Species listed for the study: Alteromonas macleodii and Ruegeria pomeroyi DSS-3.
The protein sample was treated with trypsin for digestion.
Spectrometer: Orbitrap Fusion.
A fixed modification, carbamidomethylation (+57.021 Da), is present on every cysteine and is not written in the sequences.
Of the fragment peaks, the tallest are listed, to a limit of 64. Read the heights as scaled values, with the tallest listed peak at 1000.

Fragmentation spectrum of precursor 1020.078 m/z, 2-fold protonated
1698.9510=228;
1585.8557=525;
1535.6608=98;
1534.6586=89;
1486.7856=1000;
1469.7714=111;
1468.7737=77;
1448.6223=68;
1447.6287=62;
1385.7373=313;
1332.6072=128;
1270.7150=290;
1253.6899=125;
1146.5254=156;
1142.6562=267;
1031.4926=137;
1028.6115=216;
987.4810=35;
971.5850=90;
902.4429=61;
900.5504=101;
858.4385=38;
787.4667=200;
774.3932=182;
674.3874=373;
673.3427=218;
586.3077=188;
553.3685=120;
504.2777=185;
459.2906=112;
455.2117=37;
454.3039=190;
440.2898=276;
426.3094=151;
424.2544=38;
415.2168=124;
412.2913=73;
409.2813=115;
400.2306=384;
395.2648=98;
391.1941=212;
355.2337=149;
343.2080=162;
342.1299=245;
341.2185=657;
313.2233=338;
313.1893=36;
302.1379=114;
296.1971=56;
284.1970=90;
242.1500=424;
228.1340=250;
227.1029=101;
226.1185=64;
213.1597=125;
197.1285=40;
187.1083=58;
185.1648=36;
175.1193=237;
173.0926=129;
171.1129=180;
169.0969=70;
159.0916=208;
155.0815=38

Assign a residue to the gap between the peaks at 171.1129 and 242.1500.
Difference 71.0371, in line with alanine (A) (residue mass 71.0371).

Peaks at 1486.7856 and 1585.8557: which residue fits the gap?
Measured gap 99.0701 versus residue mass 99.0684: a match to valine (V).

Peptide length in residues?
20 residues long.

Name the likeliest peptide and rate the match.
IGAVLVTDQNGALLGILSER [99%]

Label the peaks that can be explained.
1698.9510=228 y16;
1585.8557=525 y15;
1535.6608=98 ?;
1534.6586=89 ?;
1486.7856=1000 y14;
1469.7714=111 y14-NH3;
1468.7737=77 y14-H2O;
1448.6223=68 ?;
1447.6287=62 ?;
1385.7373=313 y13;
1332.6072=128 ?;
1270.7150=290 y12;
1253.6899=125 y12-NH3;
1146.5254=156 ?;
1142.6562=267 y11;
1031.4926=137 ?;
1028.6115=216 y10;
987.4810=35 ?;
971.5850=90 y9;
902.4429=61 ?;
900.5504=101 y8;
858.4385=38 ?;
787.4667=200 y7;
774.3932=182 ?;
674.3874=373 y6;
673.3427=218 ?;
586.3077=188 ?;
553.3685=120 b6;
504.2777=185 y4;
459.2906=112 ?;
455.2117=37 ?;
454.3039=190 b5;
440.2898=276 ?;
426.3094=151 a5;
424.2544=38 ?;
415.2168=124 ?;
412.2913=73 ?;
409.2813=115 ?;
400.2306=384 ?;
395.2648=98 ?;
391.1941=212 y3;
355.2337=149 GALL internal;
343.2080=162 ?;
342.1299=245 ?;
341.2185=657 b4;
313.2233=338 a4;
313.1893=36 ?;
302.1379=114 ?;
296.1971=56 ?;
284.1970=90 AVL internal;
242.1500=424 b3;
228.1340=250 GAV internal;
227.1029=101 ?;
226.1185=64 ?;
213.1597=125 VL internal;
197.1285=40 ?;
187.1083=58 ?;
185.1648=36 VL-CO internal;
175.1193=237 y1;
173.0926=129 ?;
171.1129=180 b2;
169.0969=70 ?;
159.0916=208 ?;
155.0815=38 ?

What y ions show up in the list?
y1, y3, y4, y6, y7, y8, y9, y10, y11, y12, y13, y14, y15 and y16.